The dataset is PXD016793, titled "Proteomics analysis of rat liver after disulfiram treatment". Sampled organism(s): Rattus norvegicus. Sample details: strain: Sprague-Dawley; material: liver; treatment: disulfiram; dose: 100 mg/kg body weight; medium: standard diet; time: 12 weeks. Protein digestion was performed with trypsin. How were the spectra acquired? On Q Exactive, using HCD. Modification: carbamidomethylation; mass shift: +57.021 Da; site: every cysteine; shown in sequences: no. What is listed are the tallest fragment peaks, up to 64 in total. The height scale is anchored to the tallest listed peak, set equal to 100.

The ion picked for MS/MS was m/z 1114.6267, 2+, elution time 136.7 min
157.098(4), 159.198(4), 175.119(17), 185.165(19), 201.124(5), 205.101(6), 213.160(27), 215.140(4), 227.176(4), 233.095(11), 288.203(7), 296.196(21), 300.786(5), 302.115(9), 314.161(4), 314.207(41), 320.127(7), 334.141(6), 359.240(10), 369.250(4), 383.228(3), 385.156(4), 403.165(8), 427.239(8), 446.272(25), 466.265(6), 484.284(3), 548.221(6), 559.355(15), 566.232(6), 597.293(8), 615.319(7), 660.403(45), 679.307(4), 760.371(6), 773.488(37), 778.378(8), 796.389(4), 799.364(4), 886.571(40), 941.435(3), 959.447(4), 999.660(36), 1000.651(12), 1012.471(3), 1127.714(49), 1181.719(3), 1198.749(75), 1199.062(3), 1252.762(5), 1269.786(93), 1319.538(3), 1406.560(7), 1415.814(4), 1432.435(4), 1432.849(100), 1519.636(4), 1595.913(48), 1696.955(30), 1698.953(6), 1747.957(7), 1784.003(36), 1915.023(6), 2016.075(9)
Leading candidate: LVTMSTYYAAQLLLTLSALR (confidence 99%)
Modifications: none | Formula: C102H170N24O29S | Theoretical neutral mass: 2227.2286 Da | Explained intensity: 87% | Bond coverage: 18 of 19 | Organism: Rattus norvegicus | Observed mass: 2227.239 Da
Explained peaks: {"y1": 175.119, "a2": 185.165, "int(VT)": 201.124, "int(TM-CO)": 205.101, "b2": 213.160, "int(LT)": 215.140, "int(LL)": 227.176, "int(TM)": 233.095, "y2": 288.203, "b3-H2O": 296.196, "int(TMS-H2O)": 302.115, "b3": 314.207, "int(TMS)": 320.127, "y3": 359.240, "b4-H2O": 427.239, "y4": 446.272, "y5": 559.355, "b6-H2O": 615.319, "y6": 660.403, "y7": 773.488, "b7-H2O": 778.378, "b7": 796.389, "y8": 886.571, "b8-H2O": 941.435, "b8": 959.447, "y9": 999.660, "b9-H2O": 1012.471, "y10": 1127.714, "y11-NH3": 1181.719, "y11": 1198.749, "y12-NH3": 1252.762, "y12": 1269.786, "y13-NH3": 1415.814, "y13": 1432.849, "y14": 1595.913, "y15": 1696.955, "y16": 1784.003, "y17": 1915.023, "y18": 2016.075}